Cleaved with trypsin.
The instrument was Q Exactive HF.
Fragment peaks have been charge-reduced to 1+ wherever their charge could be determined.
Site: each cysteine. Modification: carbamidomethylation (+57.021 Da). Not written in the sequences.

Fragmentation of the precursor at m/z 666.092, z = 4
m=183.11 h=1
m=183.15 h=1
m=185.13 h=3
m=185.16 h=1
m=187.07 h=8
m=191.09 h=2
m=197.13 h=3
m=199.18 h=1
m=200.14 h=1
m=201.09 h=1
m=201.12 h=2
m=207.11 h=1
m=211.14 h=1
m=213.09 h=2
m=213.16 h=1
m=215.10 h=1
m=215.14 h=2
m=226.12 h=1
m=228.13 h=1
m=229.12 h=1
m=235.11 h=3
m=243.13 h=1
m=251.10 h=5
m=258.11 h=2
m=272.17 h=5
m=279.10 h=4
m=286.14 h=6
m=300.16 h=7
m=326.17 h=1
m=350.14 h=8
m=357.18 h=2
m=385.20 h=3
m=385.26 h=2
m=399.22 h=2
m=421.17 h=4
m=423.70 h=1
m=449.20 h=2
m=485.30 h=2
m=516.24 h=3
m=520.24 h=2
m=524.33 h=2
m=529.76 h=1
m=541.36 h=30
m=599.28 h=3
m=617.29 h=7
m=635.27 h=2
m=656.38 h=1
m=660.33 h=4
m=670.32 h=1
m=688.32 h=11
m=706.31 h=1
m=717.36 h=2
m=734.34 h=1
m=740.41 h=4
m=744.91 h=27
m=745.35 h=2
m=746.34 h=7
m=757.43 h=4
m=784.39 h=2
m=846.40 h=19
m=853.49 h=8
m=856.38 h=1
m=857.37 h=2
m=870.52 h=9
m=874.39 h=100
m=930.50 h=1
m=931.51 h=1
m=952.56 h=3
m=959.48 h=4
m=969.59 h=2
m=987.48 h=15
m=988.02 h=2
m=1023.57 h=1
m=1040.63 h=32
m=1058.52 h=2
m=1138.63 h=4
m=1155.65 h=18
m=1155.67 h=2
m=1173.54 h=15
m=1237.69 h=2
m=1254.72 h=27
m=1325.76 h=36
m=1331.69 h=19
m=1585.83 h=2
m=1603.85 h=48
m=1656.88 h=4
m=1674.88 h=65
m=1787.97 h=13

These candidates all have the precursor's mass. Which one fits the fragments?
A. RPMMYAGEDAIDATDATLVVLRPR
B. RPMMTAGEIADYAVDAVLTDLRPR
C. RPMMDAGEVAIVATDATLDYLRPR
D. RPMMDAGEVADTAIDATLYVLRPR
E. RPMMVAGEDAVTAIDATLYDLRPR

The answer is B. Matched b and y ion counts: 5 for A, 25 for B, 5 for C, 5 for D and 6 for E.

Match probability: 99%
Matched peaks:
* 272.17 = y2
* 541.36 = y4
* 656.38 = y5
* 757.43 = y6
* 870.52 = y7
* 969.59 = y8
* 485.30 = y8^2
* 1040.63 = y9
* 1155.65 = y10
* 1254.72 = y11
* 1325.76 = y12
* 744.91 = y13^2
* 1603.85 = y14
* 1674.88 = y15
* 1787.97 = y16
* 385.20 = b3
* 516.24 = b4
* 617.29 = b5
* 688.32 = b6
* 745.35 = b7
* 874.39 = b8
* 987.48 = b9
* 1058.52 = b10
* 529.76 = b10^2
* 1173.54 = b11
* 524.33 = y4-NH3
* 740.41 = y6-NH3
* 853.49 = y7-NH3
* 952.56 = y8-NH3
* 1138.63 = y10-NH3
* 1237.69 = y11-NH3
* 1585.83 = y14-H2O
* 1656.88 = y15-H2O
* 599.28 = b5-H2O
* 670.32 = b6-H2O
* 856.38 = b8-H2O
* 857.37 = b8-NH3
* 660.33 = a6
* 717.36 = a7
* 846.40 = a8
* 959.48 = a9
* 185.13 = int(IA)
* 185.16 = int(VL-CO)
* 187.07 = int(GE)
* 197.13 = int(LT-H2O)
* 201.12 = int(DL-CO)
* 207.11 = int(YA-CO)
* 213.16 = int(VL)
* 215.10 = int(VD)
* 215.14 = int(LT)
* 229.12 = int(DL)
* 235.11 = int(YA)
* 243.13 = int(EI)
* 251.10 = int(DY-CO)
* 258.11 = int(AGE)
* 279.10 = int(DY)
* 286.14 = int(AVD)
* 300.16 = int(GEI)
* 350.14 = int(ADY)
* 357.18 = int(AVDA)
* 399.22 = int(DAVL)
* 421.17 = int(ADYA)
* 449.20 = int(DYAV)